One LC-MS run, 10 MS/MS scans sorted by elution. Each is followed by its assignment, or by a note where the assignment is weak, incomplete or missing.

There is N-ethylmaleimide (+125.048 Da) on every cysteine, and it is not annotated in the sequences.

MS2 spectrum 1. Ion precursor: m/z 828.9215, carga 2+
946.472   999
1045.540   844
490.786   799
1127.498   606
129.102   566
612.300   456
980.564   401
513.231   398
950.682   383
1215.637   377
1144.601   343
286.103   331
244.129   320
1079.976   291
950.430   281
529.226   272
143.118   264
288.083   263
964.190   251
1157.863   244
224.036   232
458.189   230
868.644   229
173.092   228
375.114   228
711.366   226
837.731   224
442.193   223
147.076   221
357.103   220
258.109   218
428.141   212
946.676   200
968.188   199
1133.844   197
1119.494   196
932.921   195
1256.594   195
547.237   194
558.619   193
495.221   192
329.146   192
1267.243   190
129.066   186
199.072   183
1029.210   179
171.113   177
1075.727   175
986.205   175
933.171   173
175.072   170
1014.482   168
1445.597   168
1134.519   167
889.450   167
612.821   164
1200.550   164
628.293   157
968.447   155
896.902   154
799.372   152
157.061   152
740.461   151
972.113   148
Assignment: PSEGAAVVGGNVQTSQR
Probability correct: 0.90
Alternatives: none found
Fragment assignments:
946.472   999 = y9
1045.540   844 = y10
490.786   799 = n/a
1127.498   606 = n/a
129.102   566 = n/a
612.300   456 = b7
980.564   401 = n/a
513.231   398 = b6
950.682   383 = n/a
1215.637   377 = y12
1144.601   343 = y11
286.103   331 = n/a
244.129   320 = n/a
1079.976   291 = n/a
950.430   281 = n/a
529.226   272 = n/a
143.118   264 = n/a
288.083   263 = n/a
964.190   251 = n/a
1157.863   244 = n/a
224.036   232 = n/a
458.189   230 = n/a
868.644   229 = n/a
173.092   228 = n/a
375.114   228 = n/a
711.366   226 = b8
837.731   224 = n/a
442.193   223 = b5
147.076   221 = n/a
357.103   220 = n/a
258.109   218 = int(EGA)
428.141   212 = n/a
946.676   200 = n/a
968.188   199 = n/a
1133.844   197 = n/a
1119.494   196 = n/a
932.921   195 = n/a
1256.594   195 = n/a
547.237   194 = n/a
558.619   193 = n/a
495.221   192 = b6-H2O
329.146   192 = int(EGAA)
1267.243   190 = n/a
129.066   186 = n/a
199.072   183 = n/a
1029.210   179 = n/a
171.113   177 = n/a
1075.727   175 = n/a
986.205   175 = n/a
933.171   173 = n/a
175.072   170 = n/a
1014.482   168 = n/a
1445.597   168 = n/a
1134.519   167 = n/a
889.450   167 = y8
612.821   164 = n/a
1200.550   164 = n/a
628.293   157 = n/a
968.447   155 = n/a
896.902   154 = n/a
799.372   152 = n/a
157.061   152 = n/a
740.461   151 = n/a
972.113   148 = n/a

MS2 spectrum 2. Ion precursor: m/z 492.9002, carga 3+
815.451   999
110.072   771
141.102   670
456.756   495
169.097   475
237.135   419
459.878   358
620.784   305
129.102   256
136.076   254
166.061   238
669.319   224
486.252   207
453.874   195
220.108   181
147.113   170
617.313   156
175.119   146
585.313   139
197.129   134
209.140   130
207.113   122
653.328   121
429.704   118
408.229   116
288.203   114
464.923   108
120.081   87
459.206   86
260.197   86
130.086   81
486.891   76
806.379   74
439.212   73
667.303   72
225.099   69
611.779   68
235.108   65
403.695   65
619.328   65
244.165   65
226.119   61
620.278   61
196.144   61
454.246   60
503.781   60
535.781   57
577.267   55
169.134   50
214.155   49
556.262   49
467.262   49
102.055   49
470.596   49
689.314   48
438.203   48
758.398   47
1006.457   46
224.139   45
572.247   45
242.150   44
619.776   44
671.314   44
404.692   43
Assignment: no confident match

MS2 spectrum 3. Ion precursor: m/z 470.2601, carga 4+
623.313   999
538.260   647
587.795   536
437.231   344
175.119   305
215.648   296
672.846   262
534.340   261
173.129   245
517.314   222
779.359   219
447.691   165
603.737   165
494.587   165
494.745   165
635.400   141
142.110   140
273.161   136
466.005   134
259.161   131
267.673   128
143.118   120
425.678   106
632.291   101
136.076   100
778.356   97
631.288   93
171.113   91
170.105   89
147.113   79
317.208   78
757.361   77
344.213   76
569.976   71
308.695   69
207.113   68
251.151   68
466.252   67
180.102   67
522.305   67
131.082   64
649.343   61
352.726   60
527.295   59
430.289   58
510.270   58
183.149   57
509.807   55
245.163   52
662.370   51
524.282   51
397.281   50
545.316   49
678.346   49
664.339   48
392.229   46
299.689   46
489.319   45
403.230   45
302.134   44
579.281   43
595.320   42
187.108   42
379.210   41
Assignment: [+42.0106]-KLLHVAVSDVNDDVRR
Probability correct: 0.90
Alternatives: none found
Fragment assignments:
623.313   999 = y11^2
538.260   647 = y9^2
587.795   536 = y10^2
437.231   344 = y7^2
175.119   305 = y1
215.648   296 = y3^2
672.846   262 = y12^2
534.340   261 = b4
173.129   245 = n/a
517.314   222 = b4-NH3
779.359   219 = n/a
447.691   165 = n/a
603.737   165 = n/a
494.587   165 = y13^3
494.745   165 = y8^2
635.400   141 = n/a
142.110   140 = n/a
273.161   136 = y4^2
466.005   134 = p-NH3^4
259.161   131 = b4-NH3^2
267.673   128 = b4^2
143.118   120 = a1
425.678   106 = n/a
632.291   101 = n/a
136.076   100 = n/a
778.356   97 = n/a
631.288   93 = n/a
171.113   91 = b1
170.105   89 = n/a
147.113   79 = n/a
317.208   78 = b5^2
757.361   77 = y6-NH3
344.213   76 = b6-NH3^2
569.976   71 = y15^3
308.695   69 = b5-NH3^2
207.113   68 = n/a
251.151   68 = int(LH)
466.252   67 = p-NH3^4 M+1
180.102   67 = n/a
522.305   67 = n/a
131.082   64 = n/a
649.343   61 = n/a
352.726   60 = b6^2
527.295   59 = n/a
430.289   58 = y3
510.270   58 = n/a
183.149   57 = n/a
509.807   55 = n/a
245.163   52 = n/a
662.370   51 = n/a
524.282   51 = n/a
397.281   50 = b3
545.316   49 = y4
678.346   49 = n/a
664.339   48 = y12-NH3^2
392.229   46 = n/a
299.689   46 = n/a
489.319   45 = n/a
403.230   45 = n/a
302.134   44 = int(VSD)
579.281   43 = y10-NH3^2
595.320   42 = n/a
187.108   42 = int(VS)
379.210   41 = n/a

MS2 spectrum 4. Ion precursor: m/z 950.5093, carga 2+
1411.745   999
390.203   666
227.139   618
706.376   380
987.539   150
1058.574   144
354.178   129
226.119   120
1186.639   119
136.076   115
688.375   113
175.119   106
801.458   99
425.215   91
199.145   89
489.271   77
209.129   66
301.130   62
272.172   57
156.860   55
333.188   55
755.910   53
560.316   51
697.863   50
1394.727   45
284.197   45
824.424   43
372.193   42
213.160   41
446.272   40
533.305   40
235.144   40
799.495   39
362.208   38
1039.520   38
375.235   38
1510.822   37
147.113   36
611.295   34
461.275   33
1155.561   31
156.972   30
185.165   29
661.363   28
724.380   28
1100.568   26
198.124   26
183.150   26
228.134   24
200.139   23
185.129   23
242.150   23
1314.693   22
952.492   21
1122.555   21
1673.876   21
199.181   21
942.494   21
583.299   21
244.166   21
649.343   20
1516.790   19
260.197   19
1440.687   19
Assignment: [+42.0106]-LAYVPQQAWIQNATVR
Probability correct: 0.80
Alternatives: none found
Fragment assignments:
1411.745   999 = y12
390.203   666 = b3
227.139   618 = b2
706.376   380 = y12^2
987.539   150 = y8
1058.574   144 = y9
354.178   129 = int(PQQ)
226.119   120 = int(PQ)
1186.639   119 = y10
136.076   115 = immonium Y
688.375   113 = y6
175.119   106 = y1
801.458   99 = y7
425.215   91 = int(PQQA)
199.145   89 = a2
489.271   77 = b4
209.129   66 = b2-H2O
301.130   62 = n/a
272.172   57 = n/a
156.860   55 = n/a
333.188   55 = n/a
755.910   53 = y13^2
560.316   51 = y5
697.863   50 = y12-NH3^2
1394.727   45 = y12-NH3
284.197   45 = n/a
824.424   43 = b7-H2O
372.193   42 = b3-H2O
213.160   41 = n/a
446.272   40 = y4
533.305   40 = n/a
235.144   40 = n/a
799.495   39 = n/a
362.208   38 = a3
1039.520   38 = n/a
375.235   38 = y3
1510.822   37 = y13
147.113   36 = n/a
611.295   34 = int(PQQAW)
461.275   33 = a4
1155.561   31 = n/a
156.972   30 = n/a
185.165   29 = n/a
661.363   28 = n/a
724.380   28 = int(PQQAWI)
1100.568   26 = n/a
198.124   26 = int(PQ-CO)
183.150   26 = n/a
228.134   24 = n/a
200.139   23 = n/a
185.129   23 = n/a
242.150   23 = int(IQ)
1314.693   22 = y11
952.492   21 = n/a
1122.555   21 = n/a
1673.876   21 = y14
199.181   21 = n/a
942.494   21 = n/a
583.299   21 = n/a
244.166   21 = n/a
649.343   20 = y11-NH3^2
1516.790   19 = n/a
260.197   19 = n/a
1440.687   19 = n/a

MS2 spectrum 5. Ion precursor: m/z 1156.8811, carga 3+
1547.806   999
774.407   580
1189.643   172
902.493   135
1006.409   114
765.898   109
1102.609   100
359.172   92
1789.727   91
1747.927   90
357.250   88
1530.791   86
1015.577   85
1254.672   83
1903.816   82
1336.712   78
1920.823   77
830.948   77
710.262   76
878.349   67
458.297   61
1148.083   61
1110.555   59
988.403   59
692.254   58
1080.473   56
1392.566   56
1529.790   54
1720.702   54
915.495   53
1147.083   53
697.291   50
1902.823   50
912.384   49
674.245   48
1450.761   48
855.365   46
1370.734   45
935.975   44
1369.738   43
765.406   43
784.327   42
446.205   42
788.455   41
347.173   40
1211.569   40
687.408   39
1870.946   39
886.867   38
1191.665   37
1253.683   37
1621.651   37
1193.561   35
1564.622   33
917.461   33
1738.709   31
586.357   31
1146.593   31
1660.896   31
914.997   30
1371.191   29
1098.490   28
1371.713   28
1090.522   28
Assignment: SFGEDSSPAGAGGSNAGDGVSIPNFSSLNTTQTPIK as its M+1 isotope
Probability correct: 0.99
Alternatives: none found
Fragment assignments:
1547.806   999 = y14
774.407   580 = y14^2
1189.643   172 = y11
902.493   135 = y8
1006.409   114 = b11
765.898   109 = y14-NH3^2
1102.609   100 = y10
359.172   92 = int(PNF)
1789.727   91 = b21-H2O
1747.927   90 = y16
357.250   88 = y3
1530.791   86 = y14-NH3
1015.577   85 = y9
1254.672   83 = n/a
1903.816   82 = b22-H2O M+1
1336.712   78 = y12
1920.823   77 = b22
830.948   77 = y15^2
710.262   76 = b7
878.349   67 = b9
458.297   61 = y4
1148.083   61 = n/a
1110.555   59 = n/a
988.403   59 = b11-H2O
692.254   58 = b7-H2O
1080.473   56 = n/a
1392.566   56 = b16
1529.790   54 = y14-H2O
1720.702   54 = b20
915.495   53 = y17-H2O^2 M+1
1147.083   53 = n/a
697.291   50 = n/a
1902.823   50 = b22-H2O
912.384   49 = n/a
674.245   48 = n/a
1450.761   48 = y13
855.365   46 = n/a
1370.734   45 = n/a
935.975   44 = n/a
1369.738   43 = n/a
765.406   43 = y14-H2O^2
784.327   42 = n/a
446.205   42 = int(PNFS)
788.455   41 = y7
347.173   40 = n/a
1211.569   40 = n/a
687.408   39 = y6
1870.946   39 = n/a
886.867   38 = n/a
1191.665   37 = n/a
1253.683   37 = n/a
1621.651   37 = b19
1193.561   35 = n/a
1564.622   33 = b18
917.461   33 = n/a
1738.709   31 = n/a
586.357   31 = y5
1146.593   31 = n/a
1660.896   31 = y15
914.997   30 = y17-H2O^2
1371.191   29 = n/a
1098.490   28 = n/a
1371.713   28 = n/a
1090.522   28 = n/a

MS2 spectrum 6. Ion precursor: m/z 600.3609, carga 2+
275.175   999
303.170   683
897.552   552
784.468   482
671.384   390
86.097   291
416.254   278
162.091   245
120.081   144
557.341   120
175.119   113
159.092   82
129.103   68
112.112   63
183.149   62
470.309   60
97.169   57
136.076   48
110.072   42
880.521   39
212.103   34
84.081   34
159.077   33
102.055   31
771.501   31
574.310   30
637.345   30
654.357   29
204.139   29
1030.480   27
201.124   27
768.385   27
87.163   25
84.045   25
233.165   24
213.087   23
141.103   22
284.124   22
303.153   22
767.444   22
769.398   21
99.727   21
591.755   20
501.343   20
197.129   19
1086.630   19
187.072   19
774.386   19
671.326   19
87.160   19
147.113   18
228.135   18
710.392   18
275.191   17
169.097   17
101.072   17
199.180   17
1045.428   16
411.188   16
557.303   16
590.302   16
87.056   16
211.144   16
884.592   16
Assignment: [+26.0157]-LYLINSPVVR
Probability correct: 0.55
Alternatives: none found
Fragment assignments:
275.175   999 = a2
303.170   683 = b2
897.552   552 = y8
784.468   482 = y7
671.384   390 = y6
86.097   291 = immonium L/I
416.254   278 = b3
162.091   245 = n/a
120.081   144 = n/a
557.341   120 = y5
175.119   113 = y1
159.092   82 = n/a
129.103   68 = n/a
112.112   63 = a1
183.149   62 = n/a
470.309   60 = y4
97.169   57 = n/a
136.076   48 = immonium Y
110.072   42 = n/a
880.521   39 = y8-NH3
212.103   34 = n/a
84.081   34 = n/a
159.077   33 = n/a
102.055   31 = n/a
771.501   31 = n/a
574.310   30 = n/a
637.345   30 = n/a
654.357   29 = y6-NH3
204.139   29 = n/a
1030.480   27 = n/a
201.124   27 = n/a
768.385   27 = n/a
87.163   25 = n/a
84.045   25 = n/a
233.165   24 = n/a
213.087   23 = n/a
141.103   22 = n/a
284.124   22 = n/a
303.153   22 = n/a
767.444   22 = y7-NH3
769.398   21 = n/a
99.727   21 = n/a
591.755   20 = n/a
501.343   20 = n/a
197.129   19 = int(PV)
1086.630   19 = n/a
187.072   19 = n/a
774.386   19 = n/a
671.326   19 = n/a
87.160   19 = n/a
147.113   18 = n/a
228.135   18 = int(IN)
710.392   18 = n/a
275.191   17 = n/a
169.097   17 = n/a
101.072   17 = n/a
199.180   17 = n/a
1045.428   16 = n/a
411.188   16 = n/a
557.303   16 = n/a
590.302   16 = n/a
87.056   16 = immonium N
211.144   16 = n/a
884.592   16 = n/a

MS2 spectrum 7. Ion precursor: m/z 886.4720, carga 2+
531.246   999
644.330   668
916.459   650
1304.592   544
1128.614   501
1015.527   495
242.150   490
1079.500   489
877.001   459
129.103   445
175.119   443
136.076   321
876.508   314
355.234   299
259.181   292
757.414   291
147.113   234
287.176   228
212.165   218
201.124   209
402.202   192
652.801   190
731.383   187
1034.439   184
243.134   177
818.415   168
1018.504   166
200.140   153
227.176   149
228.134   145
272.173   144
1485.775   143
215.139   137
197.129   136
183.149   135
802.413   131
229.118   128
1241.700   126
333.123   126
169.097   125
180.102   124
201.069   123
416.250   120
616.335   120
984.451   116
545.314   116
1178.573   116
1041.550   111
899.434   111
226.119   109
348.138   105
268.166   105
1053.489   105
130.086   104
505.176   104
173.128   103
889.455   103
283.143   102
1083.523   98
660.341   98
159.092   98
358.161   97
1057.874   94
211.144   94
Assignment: [+26.0157]-IFDEILVNAADNKQR
Probability correct: 0.85
Alternatives: none found
Fragment assignments:
531.246   999 = b4
644.330   668 = b5
916.459   650 = y8
1304.592   544 = n/a
1128.614   501 = y10
1015.527   495 = y9
242.150   490 = n/a
1079.500   489 = n/a
877.001   459 = n/a
129.103   445 = n/a
175.119   443 = y1
136.076   321 = n/a
876.508   314 = n/a
355.234   299 = n/a
259.181   292 = a2
757.414   291 = b6
147.113   234 = n/a
287.176   228 = b2
212.165   218 = n/a
201.124   209 = n/a
402.202   192 = b3
652.801   190 = n/a
731.383   187 = y6
1034.439   184 = n/a
243.134   177 = int(EI)
818.415   168 = n/a
1018.504   166 = n/a
200.140   153 = n/a
227.176   149 = int(IL)
228.134   145 = n/a
272.173   144 = n/a
1485.775   143 = y13
215.139   137 = int(EI-CO)
197.129   136 = n/a
183.149   135 = n/a
802.413   131 = y7
229.118   128 = n/a
1241.700   126 = y11
333.123   126 = n/a
169.097   125 = n/a
180.102   124 = n/a
201.069   123 = n/a
416.250   120 = n/a
616.335   120 = a5
984.451   116 = n/a
545.314   116 = y4
1178.573   116 = n/a
1041.550   111 = b9
899.434   111 = y8-NH3
226.119   109 = n/a
348.138   105 = n/a
268.166   105 = n/a
1053.489   105 = n/a
130.086   104 = n/a
505.176   104 = n/a
173.128   103 = n/a
889.455   103 = n/a
283.143   102 = n/a
1083.523   98 = n/a
660.341   98 = y5
159.092   98 = n/a
358.161   97 = int(DEI)
1057.874   94 = n/a
211.144   94 = n/a

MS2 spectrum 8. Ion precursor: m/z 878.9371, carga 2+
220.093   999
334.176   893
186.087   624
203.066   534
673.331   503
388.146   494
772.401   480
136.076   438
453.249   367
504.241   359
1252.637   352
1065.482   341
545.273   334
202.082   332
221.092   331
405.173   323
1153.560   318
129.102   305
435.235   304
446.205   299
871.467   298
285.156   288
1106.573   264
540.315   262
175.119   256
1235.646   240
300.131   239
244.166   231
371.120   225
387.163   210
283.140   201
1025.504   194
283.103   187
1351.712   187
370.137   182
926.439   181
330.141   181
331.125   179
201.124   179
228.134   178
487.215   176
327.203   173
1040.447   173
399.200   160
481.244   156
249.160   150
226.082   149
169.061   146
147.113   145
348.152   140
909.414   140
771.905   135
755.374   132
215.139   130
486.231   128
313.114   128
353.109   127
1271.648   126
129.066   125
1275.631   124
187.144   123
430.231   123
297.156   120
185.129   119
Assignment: YGLFPANYVQVVGQNS as its M+1 isotope
Probability correct: 0.99
Alternatives: none found
Fragment assignments:
220.093   999 = y2
334.176   893 = b3
186.087   624 = int(AN)
203.066   534 = y2-NH3
673.331   503 = int(PANYVQ)
388.146   494 = y4-NH3
772.401   480 = n/a
136.076   438 = immonium Y
453.249   367 = a4
504.241   359 = y5
1252.637   352 = b11
1065.482   341 = n/a
545.273   334 = int(PANYV)
202.082   332 = y2-H2O
221.092   331 = b2
405.173   323 = y4
1153.560   318 = b10
129.102   305 = n/a
435.235   304 = n/a
446.205   299 = int(PANY)
871.467   298 = n/a
285.156   288 = int(VGQ)
1106.573   264 = n/a
540.315   262 = n/a
175.119   256 = n/a
1235.646   240 = n/a
300.131   239 = int(GQN)
244.166   231 = n/a
371.120   225 = n/a
387.163   210 = y4-H2O
283.140   201 = int(PAN)
1025.504   194 = b9
283.103   187 = n/a
1351.712   187 = b12
370.137   182 = n/a
926.439   181 = b8
330.141   181 = y3-H2O
331.125   179 = y3-NH3
201.124   179 = n/a
228.134   178 = int(VQ)
487.215   176 = y5-NH3
327.203   173 = int(VQV)
1040.447   173 = n/a
399.200   160 = int(VGQN)
481.244   156 = b4
249.160   150 = n/a
226.082   149 = n/a
169.061   146 = n/a
147.113   145 = n/a
348.152   140 = y3
909.414   140 = b8-NH3
771.905   135 = n/a
755.374   132 = n/a
215.139   130 = n/a
486.231   128 = y5-H2O
313.114   128 = n/a
353.109   127 = n/a
1271.648   126 = n/a
129.066   125 = n/a
1275.631   124 = y12
187.144   123 = n/a
430.231   123 = n/a
297.156   120 = n/a
185.129   119 = n/a

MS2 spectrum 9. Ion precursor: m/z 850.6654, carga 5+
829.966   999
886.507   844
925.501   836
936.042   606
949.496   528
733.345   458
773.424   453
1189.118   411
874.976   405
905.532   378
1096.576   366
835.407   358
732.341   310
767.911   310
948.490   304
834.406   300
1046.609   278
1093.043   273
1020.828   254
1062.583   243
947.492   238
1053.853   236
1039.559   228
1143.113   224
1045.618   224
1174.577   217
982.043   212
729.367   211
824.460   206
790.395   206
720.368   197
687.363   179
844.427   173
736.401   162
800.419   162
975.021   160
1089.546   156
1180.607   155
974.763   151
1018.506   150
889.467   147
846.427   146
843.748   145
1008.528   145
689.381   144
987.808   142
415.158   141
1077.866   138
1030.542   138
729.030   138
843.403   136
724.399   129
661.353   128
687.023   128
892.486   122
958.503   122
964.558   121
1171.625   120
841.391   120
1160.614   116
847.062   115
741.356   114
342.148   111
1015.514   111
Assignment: LKADGSDLPPLRNPAILVGQNDLTTLSYLHEPGVLHNLR as its M+2 isotope
Probability correct: 0.90
Alternatives: none found
Fragment assignments:
829.966   999 = b16^2
886.507   844 = b17^2
925.501   836 = y16^2
936.042   606 = b18^2
949.496   528 = n/a
733.345   458 = n/a
773.424   453 = b15^2
1189.118   411 = y21^2
874.976   405 = y15^2
905.532   378 = y8
1096.576   366 = y19^2
835.407   358 = n/a
732.341   310 = n/a
767.911   310 = y13^2
948.490   304 = n/a
834.406   300 = n/a
1046.609   278 = n/a
1093.043   273 = n/a
1020.828   254 = n/a
1062.583   243 = p^4
947.492   238 = n/a
1053.853   236 = n/a
1039.559   228 = y18^2
1143.113   224 = b22^2
1045.618   224 = n/a
1174.577   217 = n/a
982.043   212 = y17^2
729.367   211 = n/a
824.460   206 = y14^2
790.395   206 = n/a
720.368   197 = n/a
687.363   179 = n/a
844.427   173 = n/a
736.401   162 = n/a
800.419   162 = b8
975.021   160 = n/a
1089.546   156 = n/a
1180.607   155 = y21-NH3^2
974.763   151 = n/a
1018.506   150 = n/a
889.467   147 = n/a
846.427   146 = n/a
843.748   145 = n/a
1008.528   145 = n/a
689.381   144 = b13^2
987.808   142 = n/a
415.158   141 = int(GQND)
1077.866   138 = n/a
1030.542   138 = y18-H2O^2
729.030   138 = n/a
843.403   136 = n/a
724.399   129 = y12^2
661.353   128 = n/a
687.023   128 = n/a
892.486   122 = n/a
958.503   122 = n/a
964.558   121 = b19^2
1171.625   120 = y10
841.391   120 = n/a
1160.614   116 = y20^2
847.062   115 = n/a
741.356   114 = n/a
342.148   111 = n/a
1015.514   111 = n/a

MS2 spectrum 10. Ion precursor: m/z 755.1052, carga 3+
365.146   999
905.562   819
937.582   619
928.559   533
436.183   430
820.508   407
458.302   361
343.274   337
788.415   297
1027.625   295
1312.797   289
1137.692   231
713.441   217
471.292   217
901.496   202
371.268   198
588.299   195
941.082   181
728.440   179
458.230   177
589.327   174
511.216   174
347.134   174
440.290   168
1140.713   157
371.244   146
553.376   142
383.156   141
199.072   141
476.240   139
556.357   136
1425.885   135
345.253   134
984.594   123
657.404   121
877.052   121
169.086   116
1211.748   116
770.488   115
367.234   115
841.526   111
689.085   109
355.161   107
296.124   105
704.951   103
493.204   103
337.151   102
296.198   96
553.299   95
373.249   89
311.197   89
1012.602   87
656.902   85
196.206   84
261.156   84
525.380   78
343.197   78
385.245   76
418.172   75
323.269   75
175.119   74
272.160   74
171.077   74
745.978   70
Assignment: [+26.0157]-DGPSAGITIITALVSLATGKPVR
Probability correct: 0.90
Alternatives: none found
Fragment assignments:
365.146   999 = b4-H2O
905.562   819 = y18^2
937.582   619 = n/a
928.559   533 = y9
436.183   430 = b5-H2O
820.508   407 = y16^2
458.302   361 = n/a
343.274   337 = n/a
788.415   297 = n/a
1027.625   295 = y10
1312.797   289 = y13
1137.692   231 = n/a
713.441   217 = y14^2
471.292   217 = n/a
901.496   202 = n/a
371.268   198 = n/a
588.299   195 = n/a
941.082   181 = y19^2
728.440   179 = y7
458.230   177 = n/a
589.327   174 = n/a
511.216   174 = b6
347.134   174 = n/a
440.290   168 = n/a
1140.713   157 = y11
371.244   146 = y3
553.376   142 = n/a
383.156   141 = b4
199.072   141 = b2
476.240   139 = n/a
556.357   136 = y5
1425.885   135 = y14
345.253   134 = n/a
984.594   123 = y20^2
657.404   121 = y6
877.052   121 = y17^2
169.086   116 = n/a
1211.748   116 = y12
770.488   115 = n/a
367.234   115 = n/a
841.526   111 = y8
689.085   109 = y21^3
355.161   107 = a4
296.124   105 = b3
704.951   103 = n/a
493.204   103 = b6-H2O
337.151   102 = n/a
296.198   96 = n/a
553.299   95 = n/a
373.249   89 = n/a
311.197   89 = n/a
1012.602   87 = n/a
656.902   85 = y13^2
196.206   84 = n/a
261.156   84 = n/a
525.380   78 = n/a
343.197   78 = int(AGIT)
385.245   76 = int(GITI)
418.172   75 = n/a
323.269   75 = n/a
175.119   74 = y1
272.160   74 = int(GIT)
171.077   74 = a2
745.978   70 = n/a

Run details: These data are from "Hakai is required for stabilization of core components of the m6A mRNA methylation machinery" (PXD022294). Derived from Drosophila melanogaster. Sample details: strain: S2R+; material: cells; genotype: control knockdown (lacZ dsRNA). Protease used: trypsin. Spectra were recorded on Q Exactive Plus using HCD fragmentation.